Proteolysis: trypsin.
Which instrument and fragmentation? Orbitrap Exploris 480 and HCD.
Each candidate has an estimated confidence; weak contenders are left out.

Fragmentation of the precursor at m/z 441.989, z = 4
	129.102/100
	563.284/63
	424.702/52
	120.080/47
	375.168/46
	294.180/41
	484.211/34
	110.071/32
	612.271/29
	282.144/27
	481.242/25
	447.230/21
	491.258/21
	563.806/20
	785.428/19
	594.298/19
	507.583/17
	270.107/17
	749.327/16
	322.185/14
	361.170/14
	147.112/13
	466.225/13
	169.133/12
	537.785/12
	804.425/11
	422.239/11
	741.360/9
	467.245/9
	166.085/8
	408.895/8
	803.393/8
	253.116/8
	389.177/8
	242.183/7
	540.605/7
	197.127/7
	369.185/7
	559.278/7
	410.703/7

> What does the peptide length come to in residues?
15 residues.

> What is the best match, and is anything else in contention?
RPDN(+0.98)QHVILKPGDFK
Certainty: 98%

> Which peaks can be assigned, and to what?
147.112: y1; 294.180: y2; 466.225: y4; 563.284: y5; 282.144: y5^2; 369.185: b3; 484.211: b4; 612.271: b5; 749.327: b6; 375.168: b6^2; 424.702: b7^2; 481.242: b8^2; 537.785: b9^2; 491.258: b13^3; 129.102: y1-H2O; 242.183: LK internal; 270.107: PGD internal; 110.071: H immonium; 120.080: F immonium